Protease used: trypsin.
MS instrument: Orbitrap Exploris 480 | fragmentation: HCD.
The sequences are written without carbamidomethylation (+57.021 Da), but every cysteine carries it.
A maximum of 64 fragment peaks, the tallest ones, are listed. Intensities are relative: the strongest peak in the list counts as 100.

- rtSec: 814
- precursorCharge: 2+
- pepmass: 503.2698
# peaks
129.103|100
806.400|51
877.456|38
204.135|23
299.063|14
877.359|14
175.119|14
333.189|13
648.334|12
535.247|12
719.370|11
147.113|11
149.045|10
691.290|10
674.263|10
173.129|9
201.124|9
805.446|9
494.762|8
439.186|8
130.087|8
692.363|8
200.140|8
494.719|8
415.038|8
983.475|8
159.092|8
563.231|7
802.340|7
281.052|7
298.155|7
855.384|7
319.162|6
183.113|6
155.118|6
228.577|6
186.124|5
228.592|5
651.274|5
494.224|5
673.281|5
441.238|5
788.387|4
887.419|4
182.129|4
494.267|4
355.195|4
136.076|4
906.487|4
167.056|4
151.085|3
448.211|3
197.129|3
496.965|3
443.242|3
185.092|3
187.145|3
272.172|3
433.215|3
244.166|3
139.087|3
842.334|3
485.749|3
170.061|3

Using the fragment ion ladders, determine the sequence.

A precursor at m/z 503.2698 with charge 2+ means a neutral mass of 1004.525 Da.

We read the y series from the C-terminus, starting from water plus a proton (19.018):
y1 175.119: +156.101 = R
y3 333.189: +158.070 = perhaps A + S, or G + T (order unknown)
y4 448.211: +115.022 = D
y5 535.247: +87.036 = S
y6 648.334: +113.087 = L/I
y7 719.370: +71.036 = A
y8 806.400: +87.030 = S
What is left from the last y ion to MH+: 199.13 = perhaps A + K (order unknown)

What the steps support is (199.13 Da)SALSD(158.070 Da)R; they leave the rest open. Leu and Ile weigh the same, so both are written L.

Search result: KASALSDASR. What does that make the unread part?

KA weighs 199.132, for the gap of 199.13.
AS weighs 158.069, for the gap of 158.070.
Total: 1004.525 Da calculated, 1004.525 Da from the precursor.

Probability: 99%
Matched peaks: 175.119 is y1, 182.129 is b2-H2O, 183.113 is b2-NH3, 200.140 is b2, 333.189 is y3, 448.211 is y4, 494.267 is prec-H2O^2, 494.762 is prec-NH3^2, 535.247 is y5, 648.334 is y6, 719.370 is y7, 788.387 is y8-H2O, 806.400 is y8